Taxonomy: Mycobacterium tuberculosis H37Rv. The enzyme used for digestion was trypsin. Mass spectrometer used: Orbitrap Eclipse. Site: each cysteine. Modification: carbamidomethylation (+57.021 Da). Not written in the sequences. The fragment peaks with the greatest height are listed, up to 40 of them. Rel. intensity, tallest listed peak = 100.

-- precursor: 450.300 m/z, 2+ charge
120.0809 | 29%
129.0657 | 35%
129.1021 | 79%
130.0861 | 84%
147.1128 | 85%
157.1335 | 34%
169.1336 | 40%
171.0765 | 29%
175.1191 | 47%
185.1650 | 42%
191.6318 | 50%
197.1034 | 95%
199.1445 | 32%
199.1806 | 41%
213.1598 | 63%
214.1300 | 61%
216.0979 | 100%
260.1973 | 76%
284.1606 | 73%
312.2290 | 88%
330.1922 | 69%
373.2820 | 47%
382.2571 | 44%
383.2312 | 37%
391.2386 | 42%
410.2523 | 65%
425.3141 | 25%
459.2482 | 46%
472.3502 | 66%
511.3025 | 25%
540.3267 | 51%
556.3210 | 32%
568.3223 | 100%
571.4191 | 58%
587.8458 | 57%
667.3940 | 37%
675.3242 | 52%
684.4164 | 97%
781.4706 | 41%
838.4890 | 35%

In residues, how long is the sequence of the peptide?
Peptide length = 8 residues.

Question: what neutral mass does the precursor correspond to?
(m/z − 1.00728) × 2 = 898.585 Da.

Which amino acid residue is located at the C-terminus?
Lysine, written K.

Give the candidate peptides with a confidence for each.
- TNIVVLIK | very high

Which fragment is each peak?
216.10 (b(2)) | 312.23 (int. IVV) | 147.11 (y(1)) | 130.09 (y(1)-NH3) | 129.10 (y(1)-H2O) | 260.20 (y(2)) | 472.35 (y(4)) | 571.42 (y(5)) | 373.28 (y(3)) | 425.31 (int. IVVL)
Probable second peptide in the scan: GRPVTGPGNRPLK (3+), giving 214.13 (b(2)) | 410.25 (b(4)) | 511.30 (b(5)) | 568.32 (b(6)) | 684.42 (y(6)) | 781.47 (y(7)) | 838.49 (y(8))